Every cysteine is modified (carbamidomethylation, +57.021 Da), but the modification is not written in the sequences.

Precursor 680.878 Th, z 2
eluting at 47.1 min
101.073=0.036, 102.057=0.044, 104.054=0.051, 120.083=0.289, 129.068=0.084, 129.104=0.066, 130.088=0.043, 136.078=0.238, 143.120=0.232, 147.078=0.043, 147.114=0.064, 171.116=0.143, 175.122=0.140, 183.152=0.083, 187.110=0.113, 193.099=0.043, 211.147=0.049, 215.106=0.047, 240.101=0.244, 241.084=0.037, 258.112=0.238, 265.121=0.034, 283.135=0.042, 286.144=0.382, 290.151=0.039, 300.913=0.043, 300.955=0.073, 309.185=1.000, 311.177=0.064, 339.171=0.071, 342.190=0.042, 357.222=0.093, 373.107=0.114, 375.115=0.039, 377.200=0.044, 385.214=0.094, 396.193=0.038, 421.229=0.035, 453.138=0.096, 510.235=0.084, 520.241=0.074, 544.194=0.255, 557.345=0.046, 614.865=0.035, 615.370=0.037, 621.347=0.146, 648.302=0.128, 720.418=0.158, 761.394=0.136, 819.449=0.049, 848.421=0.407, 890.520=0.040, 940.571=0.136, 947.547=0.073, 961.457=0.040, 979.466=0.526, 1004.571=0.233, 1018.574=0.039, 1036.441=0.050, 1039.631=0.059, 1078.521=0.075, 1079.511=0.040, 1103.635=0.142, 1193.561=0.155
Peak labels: 175.122 = y1; 421.229 = y3; 621.347 = y5; 720.418 = y6; 890.520 = y8; 947.547 = y9; 1004.571 = y10; 1103.635 = y11; 258.112 = b2; 557.345 = y5-CH4SO; 940.571 = y10-CH4SO; 240.101 = b2-H2O; 241.084 = b2-NH3; 339.171 = b3-H2O; 396.193 = b4-H2O; 510.235 = b6-H2O; 102.057 = a1; 101.073 = Q immonium; 104.054 = M immonium
Sequence: EQVGGGLVTVM[Oxidation]VR (0.99)
PTMs: oxidation on M11
Elemental formula: C57H101N17O19S
Precursor neutral mass: 1359.741 Da

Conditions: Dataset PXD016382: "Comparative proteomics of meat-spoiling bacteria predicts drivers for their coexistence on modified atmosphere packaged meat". Sample details: material: bacterial cells; medium: meat simulation medium; time: exponential growth phase. The protease used was trypsin. Measured on Q Exactive HF-X (HCD).